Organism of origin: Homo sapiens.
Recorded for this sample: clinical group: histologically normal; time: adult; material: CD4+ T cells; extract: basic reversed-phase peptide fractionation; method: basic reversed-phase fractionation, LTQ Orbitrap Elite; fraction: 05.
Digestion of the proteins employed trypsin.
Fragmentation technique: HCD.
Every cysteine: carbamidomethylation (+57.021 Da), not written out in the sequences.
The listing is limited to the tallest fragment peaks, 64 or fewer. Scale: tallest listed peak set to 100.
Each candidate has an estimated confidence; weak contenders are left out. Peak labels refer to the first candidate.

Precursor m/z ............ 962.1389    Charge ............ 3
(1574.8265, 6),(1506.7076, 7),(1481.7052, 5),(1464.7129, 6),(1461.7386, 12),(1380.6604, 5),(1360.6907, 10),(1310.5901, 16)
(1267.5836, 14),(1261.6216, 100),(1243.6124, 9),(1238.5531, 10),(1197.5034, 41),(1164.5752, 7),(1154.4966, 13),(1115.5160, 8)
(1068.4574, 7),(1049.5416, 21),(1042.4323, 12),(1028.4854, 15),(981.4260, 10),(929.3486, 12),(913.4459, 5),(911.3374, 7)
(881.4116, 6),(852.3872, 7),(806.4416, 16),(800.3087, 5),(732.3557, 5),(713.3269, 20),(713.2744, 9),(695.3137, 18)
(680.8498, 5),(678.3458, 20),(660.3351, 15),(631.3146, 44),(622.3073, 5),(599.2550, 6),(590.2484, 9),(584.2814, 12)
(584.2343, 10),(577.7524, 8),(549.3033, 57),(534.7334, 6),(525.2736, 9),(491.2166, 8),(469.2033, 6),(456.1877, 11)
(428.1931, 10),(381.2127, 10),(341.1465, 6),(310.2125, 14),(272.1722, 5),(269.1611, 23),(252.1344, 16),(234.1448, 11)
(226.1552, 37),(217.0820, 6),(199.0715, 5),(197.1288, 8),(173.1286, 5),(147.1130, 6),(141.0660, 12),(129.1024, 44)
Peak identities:
- y1 +K, 147.1130
- y2 +S, 234.1448
- y3 +F, 381.2127
- y5 +PA, 549.3033
- y6 +E, 678.3458
- y7 +K, 806.4416
- y9 +GW, 1049.5416
- y9^2, 525.2736
- y10 +D, 1164.5752
- y11 +P, 1261.6216
- y11^2, 631.3146
- y12 +V, 1360.6907
- y12^2, 680.8498
- y13 +T, 1461.7386
- y14 +L, 1574.8265
- b1 +[Carbamyl]-P, 141.0660
- b2 +K, 269.1611
- b7, 852.3872
- b8 +E, 981.4260
- b8^2, 491.2166
- b9 +S, 1068.4574
- b9^2, 534.7334
- b10 +E, 1197.5034
- b10^2, 599.2550
- b11 +L, 1310.5901
- y1-H2O, 129.1024
- y6-H2O, 660.3351
- y11-H2O, 1243.6124
- y11-H2O^2, 622.3073
- b2-NH3, 252.1344
- b10-H2O^2, 590.2484
- b13-H2O, 1506.7076
- int VP, 197.1288
- int ES-H2O, 199.0715
- int ES, 217.0820
- int KP, 226.1552
- int PEN, 341.1465
- int PDGW, 456.1877
- int PENQ, 469.2033
- int PENQD, 584.2343
- int PDGWK, 584.2814
- int PENQDE, 713.2744
- int PDGWKE, 713.3269
Peptide: [Carbamyl]-PKPENQDESELLTVPDGWKEPAFSK (confidence 99%)
Chemical formula: C128H194N32O44
Precursor mass error: +0.8 ppm
Share of listed intensity explained: 79%
Bond coverage: 18 of 24
Protein: KRR1 small subunit processome component homolog (KRR1, Q13601)
Position in protein: 23-47
Species: Homo sapiens
Measured neutral mass: 2883.395 Da